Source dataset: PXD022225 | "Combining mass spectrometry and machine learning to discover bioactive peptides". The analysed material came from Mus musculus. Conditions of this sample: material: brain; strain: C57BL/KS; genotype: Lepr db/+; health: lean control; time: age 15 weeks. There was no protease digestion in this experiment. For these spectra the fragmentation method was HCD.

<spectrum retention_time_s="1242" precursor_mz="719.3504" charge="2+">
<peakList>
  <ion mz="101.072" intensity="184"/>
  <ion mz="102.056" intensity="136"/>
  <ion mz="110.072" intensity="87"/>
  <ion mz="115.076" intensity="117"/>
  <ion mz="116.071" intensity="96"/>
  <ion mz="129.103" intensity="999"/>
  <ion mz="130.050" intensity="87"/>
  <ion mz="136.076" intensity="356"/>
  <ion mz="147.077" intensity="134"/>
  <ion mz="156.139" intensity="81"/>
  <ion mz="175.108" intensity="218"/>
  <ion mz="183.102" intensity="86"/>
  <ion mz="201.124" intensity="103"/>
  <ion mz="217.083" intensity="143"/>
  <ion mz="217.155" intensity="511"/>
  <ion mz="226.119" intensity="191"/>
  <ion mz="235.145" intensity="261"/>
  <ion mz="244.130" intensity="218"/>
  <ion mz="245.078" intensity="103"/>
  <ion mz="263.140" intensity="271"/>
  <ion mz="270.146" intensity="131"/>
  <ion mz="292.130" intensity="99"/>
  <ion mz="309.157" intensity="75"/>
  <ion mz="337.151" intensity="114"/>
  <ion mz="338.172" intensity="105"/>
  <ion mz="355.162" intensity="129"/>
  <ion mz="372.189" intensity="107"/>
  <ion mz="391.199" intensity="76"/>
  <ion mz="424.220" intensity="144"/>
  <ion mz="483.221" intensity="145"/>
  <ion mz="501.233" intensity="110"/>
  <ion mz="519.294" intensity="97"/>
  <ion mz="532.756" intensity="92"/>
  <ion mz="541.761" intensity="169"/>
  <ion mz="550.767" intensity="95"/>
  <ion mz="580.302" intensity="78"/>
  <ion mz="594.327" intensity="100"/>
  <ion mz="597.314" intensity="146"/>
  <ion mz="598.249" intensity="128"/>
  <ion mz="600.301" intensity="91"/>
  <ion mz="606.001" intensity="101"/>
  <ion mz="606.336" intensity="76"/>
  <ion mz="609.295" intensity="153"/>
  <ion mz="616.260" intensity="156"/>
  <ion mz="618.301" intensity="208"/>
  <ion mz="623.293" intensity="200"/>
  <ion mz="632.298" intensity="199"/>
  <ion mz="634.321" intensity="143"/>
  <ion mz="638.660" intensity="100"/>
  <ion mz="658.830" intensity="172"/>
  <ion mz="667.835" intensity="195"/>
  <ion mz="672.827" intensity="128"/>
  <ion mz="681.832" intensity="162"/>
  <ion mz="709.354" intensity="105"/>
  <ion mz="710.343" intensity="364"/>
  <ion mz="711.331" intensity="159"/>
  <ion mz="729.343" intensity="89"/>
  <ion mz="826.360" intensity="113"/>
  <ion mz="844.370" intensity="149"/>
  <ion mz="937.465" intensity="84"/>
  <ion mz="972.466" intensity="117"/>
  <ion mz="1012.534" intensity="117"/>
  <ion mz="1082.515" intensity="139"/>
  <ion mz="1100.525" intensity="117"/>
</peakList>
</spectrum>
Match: EDKQDIDKQYVG (secure)
Mods: none
Formula: C61H96N16O24
Calculated monoisotopic mass: 1436.6783 Da
Intensity explained: 56%
Precursor neutral mass: 1436.686 Da
Order taken from the database: E1-D2, K3-Q4
Fragment annotation:
710.34 → p-H2O²⁺
136.08 → immonium Y
263.14 → internal YV
235.15 → internal YV-CO
244.13 → internal DK
175.11 → y(2)
623.29 → b(10)-H2O²⁺
632.30 → b(10)²⁺
101.07 → immonium Q
541.76 → b(9)-H2O²⁺
681.83 → b(11)²⁺
711.33 → b(6)-H2O
616.26 → b(5)
844.37 → b(7)
597.31 → y(10)²⁺
483.22 → b(4)-H2O
217.08 → a(2)
1082.52 → b(9)-H2O
102.06 → a(1)
355.16 → b(3)-H2O
598.25 → b(5)-H2O
672.83 → b(11)-H2O²⁺
1100.53 → b(9)
972.47 → b(8)
826.36 → b(7)-H2O
501.23 → b(4)
372.19 → internal DKQ
338.17 → y(3)
709.35 → y(6)
245.08 → b(2)
594.33 → y(5)
292.13 → internal QY
519.29 → internal KQYV
550.77 → b(9)²⁺
729.34 → b(6)
937.47 → y(8)
391.20 → internal QYV